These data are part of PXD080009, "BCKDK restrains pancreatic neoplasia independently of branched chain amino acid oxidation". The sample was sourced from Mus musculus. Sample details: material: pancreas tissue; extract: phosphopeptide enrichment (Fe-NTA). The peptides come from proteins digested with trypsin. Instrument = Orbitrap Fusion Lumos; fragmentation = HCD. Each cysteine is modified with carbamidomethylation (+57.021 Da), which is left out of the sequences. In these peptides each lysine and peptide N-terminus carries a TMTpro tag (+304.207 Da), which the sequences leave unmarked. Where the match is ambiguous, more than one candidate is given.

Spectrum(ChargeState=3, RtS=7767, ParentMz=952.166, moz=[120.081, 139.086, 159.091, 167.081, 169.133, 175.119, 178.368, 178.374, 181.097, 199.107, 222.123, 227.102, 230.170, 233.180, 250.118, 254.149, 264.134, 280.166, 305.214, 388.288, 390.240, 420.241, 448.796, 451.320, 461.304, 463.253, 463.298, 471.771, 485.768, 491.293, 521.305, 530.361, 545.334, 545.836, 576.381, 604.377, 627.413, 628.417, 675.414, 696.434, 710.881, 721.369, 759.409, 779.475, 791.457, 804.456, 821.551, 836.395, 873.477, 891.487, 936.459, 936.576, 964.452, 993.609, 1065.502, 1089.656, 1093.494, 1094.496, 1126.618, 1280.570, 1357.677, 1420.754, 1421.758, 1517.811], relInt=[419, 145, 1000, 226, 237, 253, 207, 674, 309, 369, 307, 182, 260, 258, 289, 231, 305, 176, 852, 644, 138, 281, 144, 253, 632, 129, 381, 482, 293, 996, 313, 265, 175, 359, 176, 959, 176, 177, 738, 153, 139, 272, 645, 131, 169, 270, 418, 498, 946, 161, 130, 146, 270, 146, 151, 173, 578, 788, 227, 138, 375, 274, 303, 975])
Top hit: WLAES[+79.9663]PVGLPPEEEDKLTR
Match confidence: 0.99
Modified residues: phosphorylation on S5 | Chemical formula: C113[13C]14H203N26[15N]4O41P | Backbone bonds with an ion: 9 of 18 | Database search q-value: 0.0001 | Order not fixed by the main ion series: S5-L9, P11-E14, K16-T18
Assigned peaks:
y1	175.119
y4	821.551
y5	936.576
y9	1420.754
y9 2+	710.881
y10	1517.811
y10 2+	759.409
b1	491.293
b2	604.377
b3	675.414
b4	804.456
b5-H3PO4	873.477
b8-H3PO4	1126.618
a1	463.298
a2	576.381
int. PVG	254.149
Imm-W	159.091
tag ion	305.214
y9 M+1	1421.758